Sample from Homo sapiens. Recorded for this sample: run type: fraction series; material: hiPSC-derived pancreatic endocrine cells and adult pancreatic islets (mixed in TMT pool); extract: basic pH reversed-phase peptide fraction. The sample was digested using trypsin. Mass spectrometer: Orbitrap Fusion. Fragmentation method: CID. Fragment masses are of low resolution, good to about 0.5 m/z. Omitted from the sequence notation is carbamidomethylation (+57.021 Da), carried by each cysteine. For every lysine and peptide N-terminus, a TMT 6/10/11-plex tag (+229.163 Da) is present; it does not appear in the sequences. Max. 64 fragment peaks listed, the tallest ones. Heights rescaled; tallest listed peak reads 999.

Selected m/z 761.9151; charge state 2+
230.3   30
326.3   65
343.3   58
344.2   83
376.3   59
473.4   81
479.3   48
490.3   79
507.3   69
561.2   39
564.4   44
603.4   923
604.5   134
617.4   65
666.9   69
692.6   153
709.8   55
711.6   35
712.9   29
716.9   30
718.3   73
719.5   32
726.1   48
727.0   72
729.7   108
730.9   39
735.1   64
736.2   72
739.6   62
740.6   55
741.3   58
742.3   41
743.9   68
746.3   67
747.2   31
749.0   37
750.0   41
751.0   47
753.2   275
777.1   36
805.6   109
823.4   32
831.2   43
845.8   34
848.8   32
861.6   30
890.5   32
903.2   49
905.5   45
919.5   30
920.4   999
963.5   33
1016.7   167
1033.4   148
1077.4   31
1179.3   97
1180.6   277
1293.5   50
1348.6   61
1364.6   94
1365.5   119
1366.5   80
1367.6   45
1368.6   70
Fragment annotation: 343.3 is y3 +PAR, 603.4 is y5 +IF, 718.3 is y6 +D, 1016.7 is y9 +GQL, 1179.3 is y10 +Y, 344.2 is b1 +N, 507.3 is b2 +Y, 564.4 is b3 +G, 692.6 is b4 +Q, 805.6 is b5 +L, 920.4 is b6 +D, 1033.4 is b7 +I, 1180.6 is b8 +F, 1348.6 is b10 +PA, 326.3 is y3-NH3, 473.4 is y4-NH3, 479.3 is a2, 753.2 is p-H2O++, 604.5 is y5 isotope, 719.5 is y6 isotope
Top hit: NYGQLDIFPAR
Assignment confidence: confident
Other contenders: none
PTMs: only the fixed ones | Chemical formula: C67[13C]4H108N17[15N]O19 | Share of listed intensity explained: 63% | Backbone bonds with an ion: 9 of 10 | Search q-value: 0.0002 | From protein: Mucin-1 (MUC1, P15941) | Taxon: Homo sapiens | Order taken from the database: P9-A10